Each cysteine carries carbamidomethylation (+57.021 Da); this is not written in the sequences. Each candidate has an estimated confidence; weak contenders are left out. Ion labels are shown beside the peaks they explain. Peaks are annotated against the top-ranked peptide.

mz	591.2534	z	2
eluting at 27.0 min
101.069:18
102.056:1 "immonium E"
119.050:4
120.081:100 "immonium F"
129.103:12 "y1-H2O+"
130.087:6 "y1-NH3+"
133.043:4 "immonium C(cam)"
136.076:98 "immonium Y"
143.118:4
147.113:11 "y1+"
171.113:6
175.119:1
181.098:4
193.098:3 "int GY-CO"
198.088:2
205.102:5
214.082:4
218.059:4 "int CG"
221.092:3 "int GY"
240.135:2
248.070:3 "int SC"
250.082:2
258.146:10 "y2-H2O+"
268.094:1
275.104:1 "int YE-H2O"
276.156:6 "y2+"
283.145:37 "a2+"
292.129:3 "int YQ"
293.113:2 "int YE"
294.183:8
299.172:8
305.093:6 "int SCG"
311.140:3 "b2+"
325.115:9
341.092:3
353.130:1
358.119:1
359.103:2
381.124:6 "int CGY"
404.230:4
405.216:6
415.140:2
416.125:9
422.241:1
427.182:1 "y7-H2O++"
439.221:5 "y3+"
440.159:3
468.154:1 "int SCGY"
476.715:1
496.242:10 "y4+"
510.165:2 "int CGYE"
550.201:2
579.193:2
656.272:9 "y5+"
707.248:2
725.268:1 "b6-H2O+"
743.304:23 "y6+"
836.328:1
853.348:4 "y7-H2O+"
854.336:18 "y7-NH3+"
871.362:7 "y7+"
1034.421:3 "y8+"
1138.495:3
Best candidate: FYQSCGYEK
Probability: 99%
Mods: only the fixed ones
Calculated mass: 1180.4859 Da
Precursor mass error: +5.4 ppm
Bonds covered: 8 of 8
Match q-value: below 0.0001
Residues the ladder does not order: none

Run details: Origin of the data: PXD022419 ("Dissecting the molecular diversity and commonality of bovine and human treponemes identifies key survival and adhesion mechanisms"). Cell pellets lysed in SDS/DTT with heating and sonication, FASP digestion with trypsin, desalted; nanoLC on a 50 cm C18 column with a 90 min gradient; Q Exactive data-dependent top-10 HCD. Recorded for this sample: material: cell pellet. The peptides result from digestion with trypsin. The data come from Q Exactive.